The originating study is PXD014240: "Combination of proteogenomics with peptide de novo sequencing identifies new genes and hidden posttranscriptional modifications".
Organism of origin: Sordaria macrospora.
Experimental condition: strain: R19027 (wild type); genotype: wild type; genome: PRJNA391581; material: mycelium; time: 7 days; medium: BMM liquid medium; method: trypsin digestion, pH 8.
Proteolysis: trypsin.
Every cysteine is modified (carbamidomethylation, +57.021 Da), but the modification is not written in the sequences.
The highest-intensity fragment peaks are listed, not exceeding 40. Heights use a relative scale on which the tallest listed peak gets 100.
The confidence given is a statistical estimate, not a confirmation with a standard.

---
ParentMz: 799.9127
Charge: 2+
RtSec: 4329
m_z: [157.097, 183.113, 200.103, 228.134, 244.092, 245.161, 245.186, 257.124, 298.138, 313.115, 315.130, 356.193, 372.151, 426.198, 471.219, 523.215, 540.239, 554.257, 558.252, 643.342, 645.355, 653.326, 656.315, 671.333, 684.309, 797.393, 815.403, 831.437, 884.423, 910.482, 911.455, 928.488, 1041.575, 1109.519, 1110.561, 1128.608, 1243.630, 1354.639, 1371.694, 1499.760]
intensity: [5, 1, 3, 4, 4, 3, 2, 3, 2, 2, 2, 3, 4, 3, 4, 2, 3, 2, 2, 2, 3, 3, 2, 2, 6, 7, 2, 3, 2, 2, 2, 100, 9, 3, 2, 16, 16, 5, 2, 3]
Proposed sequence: VGAQDSIPWRDELL
Probability: 0.99
Precursor error: +0.5 ppm
Protein match: Ribokinase (SMACR_01807, A0A8S9A899)
Observed mass: 1597.811 Da
Residues whose order the peaks leave open: D11-E12
Fragment annotation: y7 928.488, y9 1128.608, y10 1243.630, y8 1041.575, internal-PWRDEL 797.393, internal-PWRDE 684.309, b2 157.097, b12 1354.639, internal-GAQD 372.151, internal-QD 244.092, b5 471.219, b3 228.134, b7-H2O 653.326, b4 356.193, y5 645.355, internal-GAQ 257.124, b6-H2O 540.239, y6 831.437, internal-AQ 200.103, y13 1499.760, b7 671.333, y7-H2O 910.482, internal-AQD 315.130, b10 1110.561, y11 1371.694, b6 558.252, y7-NH3 911.455, y2 245.186, a7 643.342